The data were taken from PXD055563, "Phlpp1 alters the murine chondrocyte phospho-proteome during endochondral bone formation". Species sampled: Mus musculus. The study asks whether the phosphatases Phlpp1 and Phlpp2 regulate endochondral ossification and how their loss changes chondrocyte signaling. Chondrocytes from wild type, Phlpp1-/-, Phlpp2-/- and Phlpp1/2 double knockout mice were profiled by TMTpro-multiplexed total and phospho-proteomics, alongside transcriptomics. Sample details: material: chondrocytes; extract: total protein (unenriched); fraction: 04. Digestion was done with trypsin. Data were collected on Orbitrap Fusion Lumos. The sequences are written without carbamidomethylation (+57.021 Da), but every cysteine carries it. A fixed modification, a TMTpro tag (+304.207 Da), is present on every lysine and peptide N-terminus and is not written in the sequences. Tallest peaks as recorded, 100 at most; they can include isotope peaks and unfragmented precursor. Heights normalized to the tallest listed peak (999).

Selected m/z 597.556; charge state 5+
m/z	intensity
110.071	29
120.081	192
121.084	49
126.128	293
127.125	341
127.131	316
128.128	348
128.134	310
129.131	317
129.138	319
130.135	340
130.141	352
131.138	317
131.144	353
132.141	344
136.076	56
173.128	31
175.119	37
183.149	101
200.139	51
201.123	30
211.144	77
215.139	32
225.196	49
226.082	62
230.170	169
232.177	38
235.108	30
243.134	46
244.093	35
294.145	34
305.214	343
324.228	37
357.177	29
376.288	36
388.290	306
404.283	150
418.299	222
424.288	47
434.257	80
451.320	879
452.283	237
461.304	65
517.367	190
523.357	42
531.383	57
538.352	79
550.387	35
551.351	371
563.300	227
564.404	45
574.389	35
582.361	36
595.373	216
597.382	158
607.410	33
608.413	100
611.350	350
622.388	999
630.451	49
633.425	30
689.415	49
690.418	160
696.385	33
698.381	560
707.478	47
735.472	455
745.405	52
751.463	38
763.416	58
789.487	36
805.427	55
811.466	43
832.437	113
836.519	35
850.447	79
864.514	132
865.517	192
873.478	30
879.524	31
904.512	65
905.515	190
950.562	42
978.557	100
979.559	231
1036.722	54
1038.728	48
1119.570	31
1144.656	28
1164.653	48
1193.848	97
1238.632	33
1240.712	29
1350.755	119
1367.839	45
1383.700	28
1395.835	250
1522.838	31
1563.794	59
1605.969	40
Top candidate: EELSSLKPILTPSTGAGVGSK
Posterior probability: 0.99
Calculated monoisotopic mass: 2982.7423 Da
Explained intensity: 47%
Backbone bonds with an ion: 12 of 20
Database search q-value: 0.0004
Taxon: Mus musculus
Measured neutral mass: 2982.744 Da
Residues the ladder does not order: L3-S4, L6-K7, P8-I9, L10-T11, P12-T14, G15-A16, G17-V18
Marked peaks: 126.13 reporter | 127.13 reporter | 127.13 reporter | 128.13 reporter | 128.13 reporter | 129.13 reporter | 129.14 reporter | 130.14 reporter | 130.14 reporter | 131.14 reporter | 131.14 reporter | 132.14 reporter | 305.21 whole tag | 324.23 int(PIL) | 434.26 b1 | 451.32 y1 | 538.35 y2 | 563.30 b2 | 595.37 y3 | 633.43 int(SLK) | 689.42 b7-18^2+ | 745.41 b4-18 | 751.46 y5 | 763.42 b4 | 832.44 b5-18 | 850.45 b5 | 879.52 y7 | 950.56 b12-17^2+ | 1164.65 y10 | 1367.84 a7 | 1395.84 b7 | 1605.97 b9